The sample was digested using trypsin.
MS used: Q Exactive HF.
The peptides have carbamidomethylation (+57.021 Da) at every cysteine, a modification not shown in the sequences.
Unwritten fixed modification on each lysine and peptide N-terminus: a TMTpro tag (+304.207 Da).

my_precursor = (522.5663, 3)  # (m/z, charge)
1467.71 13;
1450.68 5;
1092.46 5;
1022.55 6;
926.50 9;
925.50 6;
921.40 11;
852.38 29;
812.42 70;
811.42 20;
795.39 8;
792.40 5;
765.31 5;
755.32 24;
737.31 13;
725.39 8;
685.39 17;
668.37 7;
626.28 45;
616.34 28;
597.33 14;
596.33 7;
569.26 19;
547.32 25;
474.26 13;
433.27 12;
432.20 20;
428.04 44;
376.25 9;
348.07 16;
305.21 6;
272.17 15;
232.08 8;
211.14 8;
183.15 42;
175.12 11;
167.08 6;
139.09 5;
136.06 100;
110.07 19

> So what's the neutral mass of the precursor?
1564.677 Da. Working: subtract the proton mass 1.00728 from the m/z, then multiply by 3.

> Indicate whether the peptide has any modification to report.
Yes. Modification(s): phosphorylation on S4.

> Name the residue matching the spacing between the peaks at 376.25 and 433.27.
Between the peaks lies a gap of 57.02, matching glycine (G), for which the residue mass is 57.02.

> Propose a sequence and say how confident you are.
AGNS(ph)PEGHCPR
Match confidence: 99%
Alternative assignments: none

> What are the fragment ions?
{"110.07": "imm(H)", "175.12": "y1", "272.17": "y2", "305.21": "cleaved tag", "376.25": "b1", "432.20": "y3", "433.27": "b2", "547.32": "b3", "569.26": "y4", "616.34": "b4-H3PO4", "626.28": "y5", "737.31": "y6-H2O", "755.32": "y6", "852.38": "y7", "921.40": "y8-H3PO4", "1092.46": "y10-H3PO4"}

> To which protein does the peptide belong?
Selenocysteine-specific elongation factor (Eefsec, A0A8I6AN39), residues 385 to 395.